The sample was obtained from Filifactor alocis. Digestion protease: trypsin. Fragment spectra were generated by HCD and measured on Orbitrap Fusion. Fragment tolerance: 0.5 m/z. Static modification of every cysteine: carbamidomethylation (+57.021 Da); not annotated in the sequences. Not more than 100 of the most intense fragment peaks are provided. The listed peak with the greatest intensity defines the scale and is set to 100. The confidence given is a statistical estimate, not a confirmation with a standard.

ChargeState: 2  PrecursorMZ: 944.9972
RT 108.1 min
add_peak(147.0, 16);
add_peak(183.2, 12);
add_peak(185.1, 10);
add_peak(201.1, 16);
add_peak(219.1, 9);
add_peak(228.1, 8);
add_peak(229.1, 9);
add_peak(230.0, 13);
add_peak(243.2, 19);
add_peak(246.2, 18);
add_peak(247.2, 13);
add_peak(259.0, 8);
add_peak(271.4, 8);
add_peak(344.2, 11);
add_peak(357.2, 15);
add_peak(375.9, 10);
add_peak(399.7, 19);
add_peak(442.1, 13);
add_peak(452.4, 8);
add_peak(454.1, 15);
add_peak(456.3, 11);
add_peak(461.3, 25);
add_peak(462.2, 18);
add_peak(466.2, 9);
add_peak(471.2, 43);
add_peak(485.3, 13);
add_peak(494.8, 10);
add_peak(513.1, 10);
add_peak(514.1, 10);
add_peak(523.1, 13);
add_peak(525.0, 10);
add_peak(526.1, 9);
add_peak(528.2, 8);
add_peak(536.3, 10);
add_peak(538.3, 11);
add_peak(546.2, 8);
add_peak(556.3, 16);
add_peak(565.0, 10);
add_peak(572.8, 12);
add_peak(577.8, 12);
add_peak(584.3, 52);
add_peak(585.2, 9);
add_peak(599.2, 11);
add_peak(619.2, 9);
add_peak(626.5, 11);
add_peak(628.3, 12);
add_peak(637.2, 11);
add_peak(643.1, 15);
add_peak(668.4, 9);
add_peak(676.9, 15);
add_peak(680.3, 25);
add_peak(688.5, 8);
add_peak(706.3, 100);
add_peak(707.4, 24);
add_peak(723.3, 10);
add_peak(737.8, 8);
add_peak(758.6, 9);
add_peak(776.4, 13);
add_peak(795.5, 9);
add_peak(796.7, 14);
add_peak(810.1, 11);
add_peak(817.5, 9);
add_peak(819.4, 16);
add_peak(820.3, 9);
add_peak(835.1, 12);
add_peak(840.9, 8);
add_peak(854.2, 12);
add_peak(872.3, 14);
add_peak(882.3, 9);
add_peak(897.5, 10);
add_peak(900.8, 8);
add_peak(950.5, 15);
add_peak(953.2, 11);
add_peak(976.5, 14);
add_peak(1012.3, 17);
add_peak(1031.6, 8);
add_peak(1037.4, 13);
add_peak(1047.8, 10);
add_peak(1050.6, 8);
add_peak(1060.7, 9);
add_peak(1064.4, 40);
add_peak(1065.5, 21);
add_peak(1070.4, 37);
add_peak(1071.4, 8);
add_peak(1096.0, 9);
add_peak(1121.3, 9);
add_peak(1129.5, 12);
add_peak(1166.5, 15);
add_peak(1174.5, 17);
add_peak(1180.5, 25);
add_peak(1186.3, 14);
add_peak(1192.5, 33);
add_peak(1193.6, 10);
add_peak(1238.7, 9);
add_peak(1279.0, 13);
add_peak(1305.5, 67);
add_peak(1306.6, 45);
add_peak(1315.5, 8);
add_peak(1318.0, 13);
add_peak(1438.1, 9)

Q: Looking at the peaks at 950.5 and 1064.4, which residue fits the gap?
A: Difference 113.9, in line with asparagine (N) (residue mass 114.0).

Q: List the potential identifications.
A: DLQNIIQNMLPFTDVK (confidence 99%)

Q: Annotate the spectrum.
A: y1 147.0 | a2 201.1 | y2-H2O 228.1 | b2 or y2-NH3 229.1 | y2 246.2 | b3 357.2 | b4-NH3 454.1 | y4 462.2 | b4 471.2 | a5 556.3 | b5 584.3 | b5 13C 585.2 | b6-NH3 680.3 | y6 706.3 | y6 13C 707.4 | y7 819.4 | y7 13C 820.3 | y8 950.5 | y9 1064.4 | y9 13C 1065.5 | b9 1070.4 | b9 13C 1071.4 | b10-NH3 1166.5 | y10-H2O 1174.5 | y10 1192.5 | y10 13C 1193.6 | y11 1305.5 | y11 13C 1306.6

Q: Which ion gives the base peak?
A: That's y6 at m/z 706.3, in other words the last 6 residues (PFTDVK), charge 1+.

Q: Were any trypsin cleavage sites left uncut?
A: There are none.

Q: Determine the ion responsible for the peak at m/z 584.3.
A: The signal at m/z 584.3 is annotated b5: the first 5 residues (DLQNI), charge 1+.